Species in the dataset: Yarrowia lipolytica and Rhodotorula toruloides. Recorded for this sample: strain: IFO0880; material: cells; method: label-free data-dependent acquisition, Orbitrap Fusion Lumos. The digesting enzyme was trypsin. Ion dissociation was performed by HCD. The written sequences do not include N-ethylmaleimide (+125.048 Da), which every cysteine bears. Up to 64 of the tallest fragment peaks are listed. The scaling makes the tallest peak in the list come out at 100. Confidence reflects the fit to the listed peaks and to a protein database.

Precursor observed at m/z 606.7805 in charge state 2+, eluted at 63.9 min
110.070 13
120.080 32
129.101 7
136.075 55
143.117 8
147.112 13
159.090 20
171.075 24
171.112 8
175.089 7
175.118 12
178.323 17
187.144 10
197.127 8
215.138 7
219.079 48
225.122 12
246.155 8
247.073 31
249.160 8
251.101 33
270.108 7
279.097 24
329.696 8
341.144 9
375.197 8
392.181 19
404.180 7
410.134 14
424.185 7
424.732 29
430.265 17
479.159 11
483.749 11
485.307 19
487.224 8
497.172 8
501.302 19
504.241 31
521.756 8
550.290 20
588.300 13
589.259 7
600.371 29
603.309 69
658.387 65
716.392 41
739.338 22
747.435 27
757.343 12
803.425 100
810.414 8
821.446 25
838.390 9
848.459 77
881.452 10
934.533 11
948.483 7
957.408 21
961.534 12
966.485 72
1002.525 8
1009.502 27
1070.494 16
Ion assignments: 175.118 is y1+ +R | 246.155 is y2+ +A | 375.197 is y3+ +E | 504.241 is y4+ +E | 603.309 is y5+ +V | 716.392 is y6+ +L | 803.425 is y7+ +S | 966.485 is y8+ +Y | 483.749 is y8++ | 247.073 is b2+ +DM | 410.134 is b3+ +Y | 497.172 is b4+ +S | 948.483 is y8-H2O+ | 479.159 is b4-H2O+ | 219.079 is a2+ | 136.075 is Y immonium
Shortlist:
  DMYSLVEEAR (prob. 0.99)
PTMs: none | Elemental formula: C51H81N13O19S | Mass error: -2.3 ppm | Intensity explained: 39% | Neutral mass: 1211.546 Da | Residues whose order the peaks leave open: D1-M2